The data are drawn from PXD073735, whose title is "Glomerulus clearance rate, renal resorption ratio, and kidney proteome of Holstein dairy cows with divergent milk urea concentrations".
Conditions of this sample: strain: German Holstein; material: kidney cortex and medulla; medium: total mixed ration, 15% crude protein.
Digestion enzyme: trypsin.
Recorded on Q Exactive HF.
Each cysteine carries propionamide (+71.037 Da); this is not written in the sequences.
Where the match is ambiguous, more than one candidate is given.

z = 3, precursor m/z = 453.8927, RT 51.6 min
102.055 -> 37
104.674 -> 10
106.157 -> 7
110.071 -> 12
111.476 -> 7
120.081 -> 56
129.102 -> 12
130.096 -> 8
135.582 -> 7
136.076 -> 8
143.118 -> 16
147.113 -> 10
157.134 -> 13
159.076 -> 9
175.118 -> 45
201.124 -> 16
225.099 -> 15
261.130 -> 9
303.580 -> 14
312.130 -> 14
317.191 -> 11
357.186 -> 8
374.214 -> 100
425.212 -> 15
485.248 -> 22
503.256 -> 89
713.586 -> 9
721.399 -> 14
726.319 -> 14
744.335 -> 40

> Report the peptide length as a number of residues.
13 residues long.

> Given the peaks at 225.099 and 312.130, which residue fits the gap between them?
The step is 87.031; serine (S) has residue mass 87.032 and matches it.

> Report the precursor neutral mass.
Neutral mass = 3 × (m/z − 1.00728) = 1358.656 Da.

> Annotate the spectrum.
175.118 is y1; 317.191 is y3; 374.214 is y4; 503.256 is y5; 225.099 is b2; 312.130 is b3; 425.212 is b4; 744.335 is b7; 357.186 is y4-NH3; 485.248 is y5-H2O; 726.319 is b7-H2O; 201.124 is int SI; 102.055 is imm(E); 110.071 is imm(H); 120.081 is imm(F)

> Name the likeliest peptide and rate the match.
* SHSIFDGLEGAAR	very strong

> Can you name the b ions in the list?
b2, b3, b4 and b7.

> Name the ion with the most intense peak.
m/z 374.214: y4, the last 4 residues (GAAR), charge 1+.

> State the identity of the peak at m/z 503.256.
m/z 503.256 is due to y5, that is, the last 5 residues (EGAAR), charge 1+.

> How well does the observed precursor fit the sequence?
The m/z should be 453.8932 in theory, so the error is -1.2 ppm.